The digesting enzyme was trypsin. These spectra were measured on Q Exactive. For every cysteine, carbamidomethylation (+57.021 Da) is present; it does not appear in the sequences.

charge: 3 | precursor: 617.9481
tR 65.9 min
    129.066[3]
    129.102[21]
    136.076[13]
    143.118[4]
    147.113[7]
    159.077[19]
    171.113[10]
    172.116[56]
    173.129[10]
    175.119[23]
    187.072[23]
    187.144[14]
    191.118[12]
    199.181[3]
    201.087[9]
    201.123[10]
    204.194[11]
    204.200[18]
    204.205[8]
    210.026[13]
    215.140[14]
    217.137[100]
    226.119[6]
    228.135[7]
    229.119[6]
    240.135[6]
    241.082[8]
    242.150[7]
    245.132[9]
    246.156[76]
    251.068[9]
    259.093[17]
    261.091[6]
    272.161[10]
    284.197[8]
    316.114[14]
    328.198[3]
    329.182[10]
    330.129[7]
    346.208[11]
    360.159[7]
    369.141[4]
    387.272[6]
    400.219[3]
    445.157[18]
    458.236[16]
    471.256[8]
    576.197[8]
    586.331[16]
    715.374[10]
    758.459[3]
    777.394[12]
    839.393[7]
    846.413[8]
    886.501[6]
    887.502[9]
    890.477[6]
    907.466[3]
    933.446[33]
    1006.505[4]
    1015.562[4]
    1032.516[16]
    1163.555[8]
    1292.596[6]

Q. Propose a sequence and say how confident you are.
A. MLDAEEMVSMEKPDAR [very high]

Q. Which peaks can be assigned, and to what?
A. a2 = 217.137, y2 = 246.156, y8 = 933.446, y1 = 175.119, internal-DAEE = 445.157, y5 = 586.331, y4 = 458.236, y9 = 1032.516, internal-DAE = 316.114, y6 = 715.374, b2 = 245.132, y10 = 1163.555, y7 = 846.413, b3 = 360.159, internal-AEE = 330.129, y11 = 1292.596

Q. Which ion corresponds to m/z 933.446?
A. That peak, m/z 933.446, is y8: the last 8 residues (SMEKPDAR), charge 1+.

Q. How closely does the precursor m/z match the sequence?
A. By calculation the m/z is 617.9477, which means an error of +0.7 ppm.